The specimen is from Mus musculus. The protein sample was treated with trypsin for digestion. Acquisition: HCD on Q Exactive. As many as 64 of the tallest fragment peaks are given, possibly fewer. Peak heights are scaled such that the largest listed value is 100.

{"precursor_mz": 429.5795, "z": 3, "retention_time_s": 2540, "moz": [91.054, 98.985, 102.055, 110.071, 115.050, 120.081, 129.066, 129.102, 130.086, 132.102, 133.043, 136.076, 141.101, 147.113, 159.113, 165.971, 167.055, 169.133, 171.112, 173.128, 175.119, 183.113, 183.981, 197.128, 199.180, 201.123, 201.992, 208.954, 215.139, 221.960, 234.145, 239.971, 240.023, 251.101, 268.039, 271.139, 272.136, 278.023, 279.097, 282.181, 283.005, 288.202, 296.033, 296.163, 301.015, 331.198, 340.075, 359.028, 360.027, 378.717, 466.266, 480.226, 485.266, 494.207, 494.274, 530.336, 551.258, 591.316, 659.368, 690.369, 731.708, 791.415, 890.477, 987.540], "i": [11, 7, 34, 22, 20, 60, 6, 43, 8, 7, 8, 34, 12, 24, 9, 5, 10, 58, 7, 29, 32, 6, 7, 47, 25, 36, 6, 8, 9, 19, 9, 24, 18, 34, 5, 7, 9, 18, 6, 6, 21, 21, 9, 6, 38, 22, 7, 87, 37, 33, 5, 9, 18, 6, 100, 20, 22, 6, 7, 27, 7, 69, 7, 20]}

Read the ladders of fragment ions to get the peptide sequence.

With a charge of 3+, the precursor at m/z 429.5795 amounts to 1285.717 Da as a neutral molecule.

The y series is read from the C-terminus and starts from water plus a proton (19.018):
y1 175.119: +156.101 = R
y2 288.202: +113.083 = L/I
y 530.336: +242.134 = tentatively E + L/I, or K + N, order unknown
y 690.369: +160.033 = C(+57.02)
y 791.415: +101.046 = T
y 890.477: +99.062 = V
y 987.540: +97.063 = P
Spacing between the final y ion and MH+: 299.18 = an unassigned stretch

Combined: {299.18}PVTC[Carbamidomethyl]{242.134}LR. These steps give only the mass of each gap. I and L are not distinguished.

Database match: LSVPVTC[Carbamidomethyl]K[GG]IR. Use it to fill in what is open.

LSV weighs 299.185, for the gap of 299.18.
K[GG] weighs 242.138, for the gap of 242.134.
The peptide's calculated mass is 1285.718 Da.

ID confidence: 99%
Matched peaks:
ion	m/z
immonium C(cam)	133.04
a2+	173.13
y1+	175.12
b2-H2O+	183.11
b2+	201.12
b3-H2O+	282.18
y2+	288.20
y7-H2O++	485.27
y7++	494.27
y3+	530.34
y4+	690.37
y5+	791.42
y6+	890.48
y7+	987.54